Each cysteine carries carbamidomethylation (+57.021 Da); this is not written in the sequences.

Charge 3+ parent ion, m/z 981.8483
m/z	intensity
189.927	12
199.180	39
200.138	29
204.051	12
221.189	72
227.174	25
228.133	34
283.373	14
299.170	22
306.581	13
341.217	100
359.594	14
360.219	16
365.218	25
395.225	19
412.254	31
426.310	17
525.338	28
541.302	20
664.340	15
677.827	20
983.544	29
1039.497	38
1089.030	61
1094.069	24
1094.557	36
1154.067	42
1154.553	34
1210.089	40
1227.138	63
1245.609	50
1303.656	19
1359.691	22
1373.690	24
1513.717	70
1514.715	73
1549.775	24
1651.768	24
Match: IINLALEVGADAIHPGYGFLAENAEFAK
Confidence: very likely
Modified residues: none
Monoisotopic mass: 2942.5178 Da
Share of listed intensity explained: 53%
Cleavages seen: 8 of 27
Measured neutral mass: 2942.523 Da
Peak annotations: a_2 199.180, y_2-H2O 200.138, b_2 227.174, VGA internal 228.133, NLA internal 299.170, b_3 341.217, y_3 365.218, INLA internal 412.254, b_5 525.338, y_20(2+) 1039.497, y_21(2+) 1089.030, y_23(2+) 1210.089, y_24(2+) 1245.609, y_14 1513.717, y_14 13C 1514.715

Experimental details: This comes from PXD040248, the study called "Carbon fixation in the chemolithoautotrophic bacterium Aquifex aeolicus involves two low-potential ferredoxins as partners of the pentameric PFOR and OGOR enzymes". Sample: Aquifex aeolicus. Experimental condition: strain: VF5; material: cells; medium: SME mineral medium with H2/CO2 and thiosulfate; time: late exponential phase; extract: soluble fraction. Protease for the digest: trypsin. Fragmentation by HCD; spectra measured on Q Exactive.